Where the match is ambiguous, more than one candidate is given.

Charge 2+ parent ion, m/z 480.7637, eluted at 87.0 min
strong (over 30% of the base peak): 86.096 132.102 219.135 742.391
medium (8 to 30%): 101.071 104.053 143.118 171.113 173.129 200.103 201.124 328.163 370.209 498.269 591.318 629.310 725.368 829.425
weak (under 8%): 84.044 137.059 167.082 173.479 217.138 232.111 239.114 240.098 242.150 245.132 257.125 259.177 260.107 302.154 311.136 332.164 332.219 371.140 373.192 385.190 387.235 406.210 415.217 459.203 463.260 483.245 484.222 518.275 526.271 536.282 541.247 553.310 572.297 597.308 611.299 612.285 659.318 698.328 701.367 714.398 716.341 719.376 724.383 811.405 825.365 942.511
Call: GLAQQMISL (confidence 99%)
Molecular formula: C41H73N11O13S; Explained intensity: 82%; Bond coverage: 7 of 8; From protein: DNA repair protein RAD51 homolog 3 (RAD51C, O43502); Position in protein: 264-272; Organism: Homo sapiens; Observed mass: 959.513 Da
Labelled peaks: y1 132.102 | y2 219.135 | y3 332.219 | y4 463.260 | y5 591.318 | y6 719.376 | b2 171.113 | b3 242.150 | b4 370.209 | b5 498.269 | b6 629.310 | b7 742.391 | b8 829.425 | y2-H2O 201.124 | y6-H2O 701.367 | b6-H2O 611.299 | b6-NH3 612.285 | b7-H2O 724.383 | b7-NH3 725.368 | a2 143.118 | a7 714.398 | AQ internal 200.103 | MI-CO internal 217.138 | QM-CO internal 232.111 | MI internal 245.132 | QQ internal 257.125 | QM internal 260.107 | AQQ internal 328.163 | MIS internal 332.164 | QMI internal 373.192 | AQQM internal 459.203 | imm Q-NH3 84.044 | imm L/I 86.096 | imm Q 101.071 | imm M 104.053

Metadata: Taxonomy: Homo sapiens. The sample: run type: fraction series; strain: SK-N-MC expressing HLA-A*02:01; material: cells; health: Ewing sarcoma; treatment: untreated; extract: HLA class I peptides (bb7.2 immunoprecipitation); fraction: 7. Undigested sample; no protease applied. The data come from Orbitrap Fusion.